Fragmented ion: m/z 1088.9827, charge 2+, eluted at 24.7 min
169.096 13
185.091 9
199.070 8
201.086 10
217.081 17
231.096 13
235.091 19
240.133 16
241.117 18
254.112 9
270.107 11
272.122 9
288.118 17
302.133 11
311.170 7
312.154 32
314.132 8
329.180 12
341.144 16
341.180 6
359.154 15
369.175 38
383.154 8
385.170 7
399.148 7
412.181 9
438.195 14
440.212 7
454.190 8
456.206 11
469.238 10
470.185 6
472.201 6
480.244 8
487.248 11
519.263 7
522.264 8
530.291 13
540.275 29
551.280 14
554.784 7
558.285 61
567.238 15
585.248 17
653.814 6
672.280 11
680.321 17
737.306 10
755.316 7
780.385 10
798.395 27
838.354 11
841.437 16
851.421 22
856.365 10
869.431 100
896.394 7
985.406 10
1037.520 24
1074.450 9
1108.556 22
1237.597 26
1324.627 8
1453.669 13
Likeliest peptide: KAEGTAPE[Methyl]APAAESESTTEASE
Certainty: fairly high
Mods: methylation on E8
Elemental formula: C88H141N23O41
Theoretical neutral mass: 2175.9655 Da
Precursor mass error: -6.7 ppm
Intensity explained: 75%
Taxon: Flavobacterium johnsoniae
Precursor neutral mass: 2175.951 Da
Residues whose order the peaks leave open: K1-E3, G4-T5, P7-E8, P10-A11, S16-A20, S21-E22
Peak annotations: 235.091 = y2 +SE | 329.180 = b3 +KAE | 487.248 = b5 +GT | 558.285 = b6 +A | 798.395 = b8 +PE[Methyl] | 869.431 = b9 +A | 1037.520 = b11 +PA | 519.263 = b11++ | 1108.556 = b12 +A | 554.784 = b12++ | 1237.597 = b13 +E | 1324.627 = b14 +S | 1453.669 = b15 +E | 217.081 = y2-H2O | 288.118 = y3-H2O | 311.170 = b3-H2O | 312.154 = b3-NH3 | 369.175 = b4-NH3 | 469.238 = b5-H2O | 540.275 = b6-H2O | 780.385 = b8-H2O | 851.421 = b9-H2O | 653.814 = b14-H2O++ | 530.291 = a6 | 841.437 = a9 | 169.096 = internal AP | 201.086 = internal AE | 231.096 = internal TE | 240.133 = internal APA | 241.117 = internal PE[Methyl] | 254.112 = internal AAE-H2O | 272.122 = internal AAE | 302.133 = internal TEA | 359.154 = internal AEGT | 456.206 = internal PAAES | 480.244 = internal PE[Methyl]APA | 551.280 = internal PE[Methyl]APAA | 585.248 = internal PAAESE

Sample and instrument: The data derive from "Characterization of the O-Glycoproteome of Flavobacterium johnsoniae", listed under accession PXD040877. Organism(s): Flavobacterium johnsoniae UW101. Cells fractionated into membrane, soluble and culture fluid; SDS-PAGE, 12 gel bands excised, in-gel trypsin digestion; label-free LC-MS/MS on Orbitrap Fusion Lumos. The sample: strain: UW101; material: soluble fraction; extract: SDS-PAGE gel bands, trypsin digest. Protease: trypsin. Measured on Orbitrap Fusion Lumos.